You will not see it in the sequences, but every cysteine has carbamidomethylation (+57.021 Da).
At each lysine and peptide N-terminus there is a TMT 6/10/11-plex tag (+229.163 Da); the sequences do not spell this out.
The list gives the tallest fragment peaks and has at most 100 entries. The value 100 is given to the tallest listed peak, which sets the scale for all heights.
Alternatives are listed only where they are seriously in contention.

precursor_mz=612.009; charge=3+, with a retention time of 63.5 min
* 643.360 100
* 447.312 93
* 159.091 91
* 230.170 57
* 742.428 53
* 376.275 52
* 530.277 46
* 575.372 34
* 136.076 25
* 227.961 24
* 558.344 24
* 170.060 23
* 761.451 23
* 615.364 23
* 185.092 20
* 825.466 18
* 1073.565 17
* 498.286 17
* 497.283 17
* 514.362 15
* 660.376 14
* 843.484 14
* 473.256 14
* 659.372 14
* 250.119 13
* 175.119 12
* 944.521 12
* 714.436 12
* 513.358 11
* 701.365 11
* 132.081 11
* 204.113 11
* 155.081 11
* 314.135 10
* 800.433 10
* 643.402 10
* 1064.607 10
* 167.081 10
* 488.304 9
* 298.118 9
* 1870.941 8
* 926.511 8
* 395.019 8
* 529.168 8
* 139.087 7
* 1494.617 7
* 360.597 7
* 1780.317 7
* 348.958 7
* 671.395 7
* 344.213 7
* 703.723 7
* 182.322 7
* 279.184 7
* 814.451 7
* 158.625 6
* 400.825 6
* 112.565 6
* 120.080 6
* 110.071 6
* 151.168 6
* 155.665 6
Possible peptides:
1) NEGLVTTEWQAK, 99%
Explained intensity: 61% | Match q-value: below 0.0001 | Taxon: Drosophila melanogaster
Ions assigned: [(159.09, "imm. W"), (230.17, "intact tag"), (344.21, "b1"), (376.28, "y1"), (447.31, "y2"), (473.26, "b2"), (530.28, "b3"), (558.34, "y3-NH3"), (575.37, "y3"), (615.36, "a4"), (643.36, "b4"), (714.44, "a5"), (742.43, "b5"), (761.45, "y4"), (825.47, "b6-H2O"), (843.48, "b6"), (926.51, "b7-H2O"), (944.52, "b7"), (1073.57, "b8")]

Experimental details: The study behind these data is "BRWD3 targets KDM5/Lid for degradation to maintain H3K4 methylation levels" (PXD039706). Sampled organism(s): Drosophila melanogaster. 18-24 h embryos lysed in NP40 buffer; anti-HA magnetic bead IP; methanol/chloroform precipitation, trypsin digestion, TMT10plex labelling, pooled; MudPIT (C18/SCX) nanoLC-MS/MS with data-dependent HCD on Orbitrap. The sample: material: embryos; time: 18-24 h after egg laying; extract: anti-HA immunoprecipitation; mixed conditions: BRWD3-HA IP and Oregon-R control IP, 3 replicates each. Proteolysis: trypsin. Fragmentation: HCD; instrument: Orbitrap Fusion.